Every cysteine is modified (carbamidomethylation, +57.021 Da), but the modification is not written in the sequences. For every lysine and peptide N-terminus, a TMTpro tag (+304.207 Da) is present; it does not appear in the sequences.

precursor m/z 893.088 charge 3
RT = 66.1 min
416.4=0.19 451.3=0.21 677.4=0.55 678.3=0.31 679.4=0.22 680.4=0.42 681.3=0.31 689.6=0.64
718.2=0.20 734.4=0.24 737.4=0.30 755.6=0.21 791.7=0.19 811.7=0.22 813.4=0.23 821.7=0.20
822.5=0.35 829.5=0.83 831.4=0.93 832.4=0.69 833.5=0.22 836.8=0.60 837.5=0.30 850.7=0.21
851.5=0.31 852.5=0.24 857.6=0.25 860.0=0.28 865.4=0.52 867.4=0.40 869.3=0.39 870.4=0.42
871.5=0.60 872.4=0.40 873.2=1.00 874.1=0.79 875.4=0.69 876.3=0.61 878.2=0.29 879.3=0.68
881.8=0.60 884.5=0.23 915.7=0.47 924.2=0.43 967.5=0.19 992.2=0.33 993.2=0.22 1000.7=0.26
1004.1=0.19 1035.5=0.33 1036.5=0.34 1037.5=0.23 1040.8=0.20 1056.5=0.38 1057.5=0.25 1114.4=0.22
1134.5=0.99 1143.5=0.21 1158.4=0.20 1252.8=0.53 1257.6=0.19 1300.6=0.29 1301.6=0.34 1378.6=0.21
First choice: GGNFGFGDSR[+0.9840]GGGGNFGPGPGSNFR
ID confidence: moderate
Other contenders: GGNFGFGDSRGGGGN[+0.9840]FGPGPGSNFR (very weak)
Same sequence; the site is what is uncertain.
Source protein: Heterogeneous nuclear ribonucleoproteins A2/B1 (HNRNPA2B1, P22626); Precursor neutral mass: 2676.242 Da
Peak labels for the leading candidate: 831.4 [y8] | 689.6 [y15 2+] | 677.4 [y6] | 924.2 [b17 2+] | 680.4 [b4] | 869.3 [y18 2+] | 1056.5 [b8] | 1035.5 [y10] | 678.3 [y6 isotope] | 737.4 [b5] | 1300.6 [b10] | 860.0 [y18-H2O 2+] | 1057.5 [b8 isotope] | 734.4 [y7] | 884.5 [b6] | 811.7 [y17 2+] | 1143.5 [b9] | 1158.4 [y24 2+] | 821.7 [b15 2+] | 416.4 [y8 2+]

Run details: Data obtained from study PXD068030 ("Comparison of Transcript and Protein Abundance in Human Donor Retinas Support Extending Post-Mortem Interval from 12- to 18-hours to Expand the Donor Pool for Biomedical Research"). The origin of the sample is Homo sapiens. Experimental condition: material: retina (macular punch inferior to fovea); mixed in multiplex: post-mortem interval 12 h and 18 h, 7 donors; fraction: high pH fraction 24% acetonitrile. Digestion protease: trypsin. Recorded with CID fragmentation (instrument: Orbitrap Eclipse). MS2 resolution: low (0.5 m/z tolerance).